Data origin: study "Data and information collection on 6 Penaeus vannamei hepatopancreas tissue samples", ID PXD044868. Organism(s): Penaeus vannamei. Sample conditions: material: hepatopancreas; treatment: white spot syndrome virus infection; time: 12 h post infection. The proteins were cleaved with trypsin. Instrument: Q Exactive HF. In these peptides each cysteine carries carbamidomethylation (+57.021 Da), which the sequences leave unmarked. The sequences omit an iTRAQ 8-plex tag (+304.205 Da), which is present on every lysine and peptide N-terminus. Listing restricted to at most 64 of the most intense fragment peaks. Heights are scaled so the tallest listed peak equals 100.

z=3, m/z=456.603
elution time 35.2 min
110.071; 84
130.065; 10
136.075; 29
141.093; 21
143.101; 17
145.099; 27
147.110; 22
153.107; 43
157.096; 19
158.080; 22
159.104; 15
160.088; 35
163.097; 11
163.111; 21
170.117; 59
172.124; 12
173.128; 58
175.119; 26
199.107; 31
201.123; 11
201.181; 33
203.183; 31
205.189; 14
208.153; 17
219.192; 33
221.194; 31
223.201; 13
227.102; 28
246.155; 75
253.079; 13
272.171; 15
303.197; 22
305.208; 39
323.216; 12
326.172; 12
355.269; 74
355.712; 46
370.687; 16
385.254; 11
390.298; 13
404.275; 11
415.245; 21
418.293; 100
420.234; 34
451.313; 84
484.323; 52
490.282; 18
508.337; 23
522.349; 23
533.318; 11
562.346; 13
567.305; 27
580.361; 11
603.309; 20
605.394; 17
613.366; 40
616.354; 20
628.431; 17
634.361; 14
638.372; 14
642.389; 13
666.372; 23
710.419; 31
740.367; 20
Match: IPLHELDAR
Est. probability: 0.95
Modified residues: only the fixed ones; Chemical formula: C54[13C]7H102N17[15N]O17; Calculated mass: 1366.7876 Da; Share of listed intensity explained: 21%; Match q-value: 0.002; Protein: Mitochondrial-processing peptidase subunit beta (C7M84_006669, A0A3R7STU0); Location: 421-429; Precursor neutral mass: 1366.787 Da
Assignments: Imm-H 110.071; y(1) 175.119; y(2) 246.155; y(6)^2+ 370.687; a(1) 390.298; b(1) 418.293; y(5) 603.309; b(3) 628.431; y(6) 740.367